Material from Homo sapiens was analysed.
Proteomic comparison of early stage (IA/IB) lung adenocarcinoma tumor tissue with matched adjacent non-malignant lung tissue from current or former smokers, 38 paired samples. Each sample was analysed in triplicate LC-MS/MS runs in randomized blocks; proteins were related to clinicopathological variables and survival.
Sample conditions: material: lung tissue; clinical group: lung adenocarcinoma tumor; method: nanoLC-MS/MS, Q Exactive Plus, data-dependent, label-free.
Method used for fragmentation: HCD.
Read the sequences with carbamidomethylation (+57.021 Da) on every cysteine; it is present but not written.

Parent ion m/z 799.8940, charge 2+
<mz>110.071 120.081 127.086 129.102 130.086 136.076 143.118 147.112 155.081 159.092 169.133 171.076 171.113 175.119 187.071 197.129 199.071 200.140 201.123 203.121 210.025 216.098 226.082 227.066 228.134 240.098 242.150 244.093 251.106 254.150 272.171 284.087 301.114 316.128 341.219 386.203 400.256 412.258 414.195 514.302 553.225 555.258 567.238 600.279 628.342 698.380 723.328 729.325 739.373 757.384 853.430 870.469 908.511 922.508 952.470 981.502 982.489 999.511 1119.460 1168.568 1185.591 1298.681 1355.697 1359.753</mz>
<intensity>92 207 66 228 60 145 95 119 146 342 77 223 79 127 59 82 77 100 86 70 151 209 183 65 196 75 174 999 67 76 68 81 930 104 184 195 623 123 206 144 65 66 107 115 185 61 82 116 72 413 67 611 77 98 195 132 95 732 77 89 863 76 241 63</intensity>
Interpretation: NEGLWEIENNPGVK
Conf.: 99%
Formula: C70H107N19O24
Theoretical neutral mass: 1597.7736 Da
Precursor error: -0.1 ppm
Protein match: Hepatoma-derived growth factor-related protein 3 (HDGFL3, Q9Y3E1)
Location: 82-95
Organism: Homo sapiens
Observed mass: 1597.773 Da
Residues the ladder does not order: N1-E2, P11-V13
Annotated peaks: int PG-CO = 127.086 | y1-H2O = 129.102 | y1-NH3 = 130.086 | int GL-CO = 143.118 | y1 = 147.112 | int PG = 155.081 | imm W = 159.092 | int GL = 171.113 | int EG = 187.071 | a2 = 216.098 | b2-H2O = 226.082 | b2-NH3 = 227.066 | b2 = 244.093 | int PGV = 254.150 | b3-NH3 = 284.087 | b3 = 301.114 | int WE = 316.128 | a4 = 386.203 | y4 = 400.256 | b4 = 414.195 | y5 = 514.302 | b5 = 600.279 | y6 = 628.342 | b6 = 729.325 | y7-H2O = 739.373 | y7 = 757.384 | y8 = 870.469 | y9-H2O = 981.502 | y9-NH3 = 982.489 | y9 = 999.511 | y10-NH3 = 1168.568 | y10 = 1185.591 | y11 = 1298.681 | y12 = 1355.697